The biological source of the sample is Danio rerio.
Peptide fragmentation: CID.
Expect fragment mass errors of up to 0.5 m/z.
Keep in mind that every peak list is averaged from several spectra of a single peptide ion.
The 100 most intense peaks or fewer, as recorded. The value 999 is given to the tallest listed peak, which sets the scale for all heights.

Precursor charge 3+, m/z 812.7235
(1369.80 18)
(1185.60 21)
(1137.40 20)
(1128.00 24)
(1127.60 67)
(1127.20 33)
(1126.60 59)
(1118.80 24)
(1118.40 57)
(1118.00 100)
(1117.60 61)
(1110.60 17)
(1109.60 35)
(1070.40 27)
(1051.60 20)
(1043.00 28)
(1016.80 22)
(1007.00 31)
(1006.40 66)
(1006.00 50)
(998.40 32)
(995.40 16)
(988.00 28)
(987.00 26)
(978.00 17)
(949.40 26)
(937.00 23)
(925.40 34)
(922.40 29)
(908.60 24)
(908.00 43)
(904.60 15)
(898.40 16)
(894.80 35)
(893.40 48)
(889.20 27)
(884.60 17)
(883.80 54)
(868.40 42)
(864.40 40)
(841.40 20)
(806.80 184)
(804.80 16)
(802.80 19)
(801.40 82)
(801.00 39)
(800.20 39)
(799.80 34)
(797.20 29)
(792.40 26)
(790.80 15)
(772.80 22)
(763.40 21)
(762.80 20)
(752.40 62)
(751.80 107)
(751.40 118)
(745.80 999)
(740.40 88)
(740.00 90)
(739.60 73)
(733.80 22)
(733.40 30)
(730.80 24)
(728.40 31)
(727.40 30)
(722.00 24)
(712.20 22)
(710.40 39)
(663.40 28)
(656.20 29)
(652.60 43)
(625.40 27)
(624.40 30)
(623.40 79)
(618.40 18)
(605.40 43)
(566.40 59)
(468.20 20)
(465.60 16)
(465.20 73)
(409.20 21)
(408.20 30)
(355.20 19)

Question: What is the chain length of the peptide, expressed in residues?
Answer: Residue count: 25.

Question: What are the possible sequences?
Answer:
  AIPAADLSEQISTAGTEASGTGNM[+15.9949]K, secure, 99%

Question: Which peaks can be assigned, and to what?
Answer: 408.20: y3; 465.20: y4; 566.40: y5; 605.40: y6-H2O; 623.40: y6; 624.40: y6 M+1; 652.60: b7; 710.40: y7; 739.60: b8; 806.80: p-H2O(3+); 1109.60: b11; 1110.60: b11 M+1; 1118.00: y23-H2O(2+) or y23-NH3(2+); 1126.60: y23(2+)